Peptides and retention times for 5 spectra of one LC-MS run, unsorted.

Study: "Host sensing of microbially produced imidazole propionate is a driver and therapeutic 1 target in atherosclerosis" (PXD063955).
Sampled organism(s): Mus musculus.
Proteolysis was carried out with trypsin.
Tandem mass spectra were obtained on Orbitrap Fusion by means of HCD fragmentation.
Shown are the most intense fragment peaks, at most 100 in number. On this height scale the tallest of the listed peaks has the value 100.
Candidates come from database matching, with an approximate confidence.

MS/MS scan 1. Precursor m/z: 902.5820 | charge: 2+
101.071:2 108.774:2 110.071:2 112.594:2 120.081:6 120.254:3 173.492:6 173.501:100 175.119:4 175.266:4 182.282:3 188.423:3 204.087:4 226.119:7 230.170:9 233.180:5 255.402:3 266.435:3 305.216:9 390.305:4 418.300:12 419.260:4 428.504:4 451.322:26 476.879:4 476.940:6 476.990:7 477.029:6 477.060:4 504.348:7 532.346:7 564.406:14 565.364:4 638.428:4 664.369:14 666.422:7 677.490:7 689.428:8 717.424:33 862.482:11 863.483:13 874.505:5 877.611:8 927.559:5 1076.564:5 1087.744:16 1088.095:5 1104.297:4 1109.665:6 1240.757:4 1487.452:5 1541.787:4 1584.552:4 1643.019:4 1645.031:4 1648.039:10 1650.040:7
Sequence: [TMTpro]-GGIGQPLSLLLK[TMTpro] (confidence 99%)
Peaks accounted for: immonium Q at 101.071, intact tag at 305.216, b2+ at 419.260, y1+ at 451.322, a3+ at 504.348, b3+ at 532.346, y2+ at 564.406, y3+ at 677.490, a5+ at 689.428, b5+ at 717.424, y5+ at 877.611, b7+ at 927.559, y7+ at 1087.744, b9-H2O+ at 1109.665, b10+ at 1240.757
Eluted at 296.6 min

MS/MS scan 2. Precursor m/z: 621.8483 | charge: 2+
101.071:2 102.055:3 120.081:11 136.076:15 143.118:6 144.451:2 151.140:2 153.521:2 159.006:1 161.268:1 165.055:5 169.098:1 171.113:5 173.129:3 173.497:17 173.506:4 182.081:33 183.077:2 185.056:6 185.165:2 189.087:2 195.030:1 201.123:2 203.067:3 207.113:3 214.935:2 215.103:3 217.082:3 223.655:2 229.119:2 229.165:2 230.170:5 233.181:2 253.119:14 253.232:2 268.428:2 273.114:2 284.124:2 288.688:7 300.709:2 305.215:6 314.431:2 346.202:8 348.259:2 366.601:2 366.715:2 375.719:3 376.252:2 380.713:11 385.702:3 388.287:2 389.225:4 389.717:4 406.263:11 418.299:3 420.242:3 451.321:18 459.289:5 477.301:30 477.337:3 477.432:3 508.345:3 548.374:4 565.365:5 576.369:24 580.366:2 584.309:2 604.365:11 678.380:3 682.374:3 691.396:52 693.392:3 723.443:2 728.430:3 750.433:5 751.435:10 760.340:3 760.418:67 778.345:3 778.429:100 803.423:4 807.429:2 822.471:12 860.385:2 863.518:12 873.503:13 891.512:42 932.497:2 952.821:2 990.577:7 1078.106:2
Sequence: [TMTpro]-TAVDSLVAY (confidence 99%)
Peaks accounted for: immonium Y at 136.076, int AV-CO at 143.118, int AV at 171.113, int SL-CO at 173.129, y1+ at 182.081, int DS-H2O at 185.056, int SL at 201.123, int DS at 203.067, int VD at 215.103, y2+ at 253.119, intact tag at 305.215, b1+ at 406.263, b2-H2O+ at 459.289, b2+ at 477.301, a3+ at 548.374, b3+ at 576.369, b4+ at 691.396, a5+ at 750.433, b5-H2O+ at 760.418, b5+ at 778.429, a6+ at 863.518, b6-H2O+ at 873.503, b6+ at 891.512, b7+ at 990.577
Eluted at 202.8 min

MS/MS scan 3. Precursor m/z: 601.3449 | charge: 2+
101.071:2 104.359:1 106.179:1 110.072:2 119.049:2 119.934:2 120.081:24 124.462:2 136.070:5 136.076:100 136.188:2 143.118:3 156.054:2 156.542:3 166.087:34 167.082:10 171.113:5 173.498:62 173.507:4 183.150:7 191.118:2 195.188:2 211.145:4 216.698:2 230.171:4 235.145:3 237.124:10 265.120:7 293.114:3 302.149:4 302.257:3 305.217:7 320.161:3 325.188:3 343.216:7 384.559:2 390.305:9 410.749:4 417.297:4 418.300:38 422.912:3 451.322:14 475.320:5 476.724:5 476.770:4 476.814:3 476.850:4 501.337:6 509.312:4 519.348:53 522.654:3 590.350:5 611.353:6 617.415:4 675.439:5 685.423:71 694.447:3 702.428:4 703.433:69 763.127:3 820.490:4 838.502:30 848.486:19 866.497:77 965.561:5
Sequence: [TMTpro]-ITPSYVAF (confidence 99%)
Peaks accounted for: immonium F at 120.081, immonium Y at 136.076, int VA-CO at 143.118, y1+ at 166.087, int VA at 171.113, y2+ at 237.124, intact tag at 305.217, a1+ at 390.305, b1+ at 418.300, b2-H2O+ at 501.337, b2+ at 519.348, a4+ at 675.439, b4-H2O+ at 685.423, b4+ at 703.433, a5+ at 838.502, b5-H2O+ at 848.486, b5+ at 866.497, b6+ at 965.561
Eluted at 259.0 min

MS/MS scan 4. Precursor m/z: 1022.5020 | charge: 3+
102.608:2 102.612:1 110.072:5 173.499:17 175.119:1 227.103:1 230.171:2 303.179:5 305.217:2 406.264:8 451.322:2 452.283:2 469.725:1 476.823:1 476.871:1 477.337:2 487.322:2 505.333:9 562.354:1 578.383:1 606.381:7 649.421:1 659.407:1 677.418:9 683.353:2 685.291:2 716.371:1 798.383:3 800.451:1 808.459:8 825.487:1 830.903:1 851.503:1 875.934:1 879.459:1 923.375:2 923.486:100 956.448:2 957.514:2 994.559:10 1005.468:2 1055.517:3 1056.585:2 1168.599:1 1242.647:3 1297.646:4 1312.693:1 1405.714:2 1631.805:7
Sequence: [TMTpro]-FAC[Carbamidomethyl]N[Deamidated]GTVIEHPEYGEVIQLQGDQR (confidence 98%)
Peaks accounted for: immonium H at 110.072, y1+ at 175.119, y2+ at 303.179, intact tag at 305.217, b1+ at 452.283, b3+ at 683.353, y6+ at 716.371, b4+ at 798.383, b12++ at 830.903, y15-H2O++ at 875.934, b6+ at 956.448, y8+ at 957.514, b15++ at 1005.468, b7+ at 1055.517, y9+ at 1056.585, b8+ at 1168.599, y11+ at 1242.647, b9+ at 1297.646, y12+ at 1405.714, y14+ at 1631.805
Eluted at 210.5 min

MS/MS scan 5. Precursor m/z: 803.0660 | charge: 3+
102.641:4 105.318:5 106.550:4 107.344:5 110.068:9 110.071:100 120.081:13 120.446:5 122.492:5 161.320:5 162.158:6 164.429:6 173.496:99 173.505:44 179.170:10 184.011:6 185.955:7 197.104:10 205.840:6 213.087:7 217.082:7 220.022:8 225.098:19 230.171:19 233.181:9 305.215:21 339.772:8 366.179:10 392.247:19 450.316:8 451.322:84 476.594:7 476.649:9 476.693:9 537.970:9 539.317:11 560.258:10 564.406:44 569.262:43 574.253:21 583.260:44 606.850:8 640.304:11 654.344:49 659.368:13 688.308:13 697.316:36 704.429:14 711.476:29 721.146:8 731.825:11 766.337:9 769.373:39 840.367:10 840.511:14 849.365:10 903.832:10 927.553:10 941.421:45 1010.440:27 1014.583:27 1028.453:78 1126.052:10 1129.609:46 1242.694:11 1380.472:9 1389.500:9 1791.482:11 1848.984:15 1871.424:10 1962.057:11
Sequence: [TMTpro]-SFDN[Deamidated]GDSHLDSSEFLK[TMTpro] (confidence 99%)
Peaks accounted for: immonium H at 110.071, immonium F at 120.081, int SH-CO at 197.104, int SE at 217.082, int SH at 225.098, intact tag at 305.215, int HLD at 366.179, b1+ at 392.247, y1+ at 451.322, b2+ at 539.317, y2+ at 564.406, b8-H2O++ at 574.253, b8++ at 583.260, b3+ at 654.344, b10-H2O++ at 688.308, b10++ at 697.316, y3+ at 711.476, b11-H2O++ at 731.825, b4+ at 769.373, y4+ at 840.511, y5+ at 927.553, b6+ at 941.421, b7-H2O+ at 1010.440, y6+ at 1014.583, b7+ at 1028.453, y7+ at 1129.609, y8+ at 1242.694
Eluted at 175.0 min